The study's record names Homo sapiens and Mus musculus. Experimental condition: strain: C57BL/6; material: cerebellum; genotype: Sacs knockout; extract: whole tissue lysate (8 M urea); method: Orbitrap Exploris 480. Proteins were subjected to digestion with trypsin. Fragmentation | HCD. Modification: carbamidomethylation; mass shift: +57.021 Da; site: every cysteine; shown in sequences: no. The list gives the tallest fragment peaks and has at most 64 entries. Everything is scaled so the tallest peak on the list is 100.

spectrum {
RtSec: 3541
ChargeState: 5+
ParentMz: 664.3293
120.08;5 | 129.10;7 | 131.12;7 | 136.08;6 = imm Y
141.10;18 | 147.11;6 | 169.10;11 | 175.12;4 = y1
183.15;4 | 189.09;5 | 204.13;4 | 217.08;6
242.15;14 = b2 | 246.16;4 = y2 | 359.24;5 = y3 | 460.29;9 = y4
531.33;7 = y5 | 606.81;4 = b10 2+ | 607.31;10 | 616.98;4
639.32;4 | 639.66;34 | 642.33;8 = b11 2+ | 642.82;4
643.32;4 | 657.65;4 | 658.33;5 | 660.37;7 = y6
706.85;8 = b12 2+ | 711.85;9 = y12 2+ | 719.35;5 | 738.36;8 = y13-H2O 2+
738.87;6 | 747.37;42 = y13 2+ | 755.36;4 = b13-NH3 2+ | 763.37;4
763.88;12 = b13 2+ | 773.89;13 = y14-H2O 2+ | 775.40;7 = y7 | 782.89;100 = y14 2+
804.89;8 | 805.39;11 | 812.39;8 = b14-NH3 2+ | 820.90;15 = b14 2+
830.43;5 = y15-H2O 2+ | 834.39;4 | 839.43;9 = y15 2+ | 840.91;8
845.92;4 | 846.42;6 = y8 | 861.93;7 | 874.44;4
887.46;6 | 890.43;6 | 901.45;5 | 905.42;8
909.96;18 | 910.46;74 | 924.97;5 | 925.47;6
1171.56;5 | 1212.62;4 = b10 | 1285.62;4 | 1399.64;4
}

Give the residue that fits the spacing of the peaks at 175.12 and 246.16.
Gap 71.04: alanine (A), residue mass 71.04.

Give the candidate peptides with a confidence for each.
LQDETNLRLEAENNLAAYRQEADEATLAR
Assignment confidence: confident, 99%

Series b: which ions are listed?
b2, b10, b11, b12, b13 and b14.

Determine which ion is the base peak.
That's y14 2+ at m/z 782.89, in other words the last 14 residues (AAYRQEADEATLAR), charge 2+.